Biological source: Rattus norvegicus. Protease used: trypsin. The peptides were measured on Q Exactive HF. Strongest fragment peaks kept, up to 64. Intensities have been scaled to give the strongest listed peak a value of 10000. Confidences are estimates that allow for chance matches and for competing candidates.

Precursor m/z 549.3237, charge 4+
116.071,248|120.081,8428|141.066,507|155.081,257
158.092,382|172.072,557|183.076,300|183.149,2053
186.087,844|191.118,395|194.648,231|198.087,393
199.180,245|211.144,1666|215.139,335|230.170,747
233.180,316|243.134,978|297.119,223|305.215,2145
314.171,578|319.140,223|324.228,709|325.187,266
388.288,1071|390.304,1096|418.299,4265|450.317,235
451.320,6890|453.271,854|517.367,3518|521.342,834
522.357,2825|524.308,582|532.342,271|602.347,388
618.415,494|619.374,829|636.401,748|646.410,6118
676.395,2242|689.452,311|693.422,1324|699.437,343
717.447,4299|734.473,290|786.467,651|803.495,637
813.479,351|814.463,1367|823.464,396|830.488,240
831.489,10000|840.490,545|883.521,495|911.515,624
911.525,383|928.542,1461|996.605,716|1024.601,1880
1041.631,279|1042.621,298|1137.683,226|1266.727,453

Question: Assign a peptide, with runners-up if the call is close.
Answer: [+304.2071]-IVEANPLLEAFGNAK[+304.2071] [99%]

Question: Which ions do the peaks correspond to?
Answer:
| m/z | ion |
|---|---|
| 831.489 | b5 |
| 120.081 | F immonium |
| 451.320 | y1 |
| 646.410 | b3 |
| 717.447 | b4 |
| 418.299 | b1 |
| 517.367 | b2 |
| 522.357 | y2 |
| 676.395 | y4-NH3 |
| 305.215 | cleaved tag |
| 183.149 | internal-PL-CO |
| 1024.601 | b7-NH3 |
| 211.144 | internal-PL |
| 928.542 | b6 |
| 814.463 | b5-NH3 |
| 693.422 | y4 |
| 390.304 | a1 |
| 243.134 | internal-LE |
| 453.271 | internal-PLLE |
| 186.087 | internal-AN |
| 619.374 | y3-NH3 |
| 636.401 | y3 |
| 324.228 | internal-PLL |
| 803.495 | a5 |
| 911.515 | b6-NH3 |
| 524.308 | internal-PLLEA |
| 314.171 | internal-LEA |
| 172.072 | internal-GN |
| 840.490 | y5 |
| 618.415 | a3 |
| 1266.727 | y9 |
| 823.464 | y5-NH3 |
| 911.525 | y6 |
| 158.092 | internal-AN-CO |
| 813.479 | b5-H2O |
| 699.437 | b4-H2O |
| 215.139 | internal-LE-CO |
| 689.452 | a4 |
| 1041.631 | b7 |
| 325.187 | internal-NPL |
| 1137.683 | b8-NH3 |
| 319.140 | internal-FGN |

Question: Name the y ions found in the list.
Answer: y1, y2, y3, y4, y5, y6 and y9.